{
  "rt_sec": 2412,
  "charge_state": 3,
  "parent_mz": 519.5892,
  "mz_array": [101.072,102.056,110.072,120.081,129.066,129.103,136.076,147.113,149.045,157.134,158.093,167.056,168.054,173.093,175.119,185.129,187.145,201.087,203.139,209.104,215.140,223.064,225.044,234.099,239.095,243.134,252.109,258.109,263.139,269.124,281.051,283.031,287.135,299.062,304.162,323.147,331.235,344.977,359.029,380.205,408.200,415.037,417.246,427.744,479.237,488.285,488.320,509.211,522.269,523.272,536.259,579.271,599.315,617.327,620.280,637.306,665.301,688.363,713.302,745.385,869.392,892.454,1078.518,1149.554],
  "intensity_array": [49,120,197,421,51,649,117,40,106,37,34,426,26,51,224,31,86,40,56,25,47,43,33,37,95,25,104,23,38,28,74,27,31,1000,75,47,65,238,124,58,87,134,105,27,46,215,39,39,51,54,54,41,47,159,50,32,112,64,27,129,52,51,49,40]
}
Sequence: (cam)-VGGHAGEFGAEALER (confidence 0.55); alternatively VGGH(cam)AGEFGAEALER (confidence 0.20)
Localization is not certain.
Measured neutral mass: 1555.746 Da
Fragment annotation, assuming the first: [(129.103, "a1"), (120.081, "Imm-F"), (175.119, "y1"), (488.285, "y4"), (110.072, "Imm-H"), (617.327, "y5"), (745.385, "y7"), (102.056, "Imm-E"), (665.301, "b7"), (417.246, "y3"), (252.109, "GGH internal"), (408.200, "b4"), (304.162, "y2"), (688.363, "y6"), (380.205, "a4"), (536.259, "b6"), (869.392, "b9"), (173.093, "AE-CO internal"), (892.454, "y8"), (129.066, "AG internal"), (101.072, "AG-CO internal"), (1078.518, "y10"), (323.147, "GGHA internal"), (599.315, "y5-H2O"), (215.140, "LE-CO internal"), (479.237, "b5"), (201.087, "AE internal"), (1149.554, "y11"), (157.134, "AL-CO internal"), (158.093, "y1-NH3"), (637.306, "a7"), (185.129, "AL internal"), (287.135, "y2-NH3"), (209.104, "HA internal"), (243.134, "LE internal"), (258.109, "AGE internal")]

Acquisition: Organism of origin: Equus caballus. Synovial fluid from horses with varying osteoarthritis severity was analysed by label-free proteomics, both native and after ProteoMiner depletion. The study aims to find protein markers that stratify osteoarthritis severity. Experimental condition: material: synovial fluid; extract: ProteoMiner depleted. Proteolysis: trypsin. Note that the instrument was Q Exactive.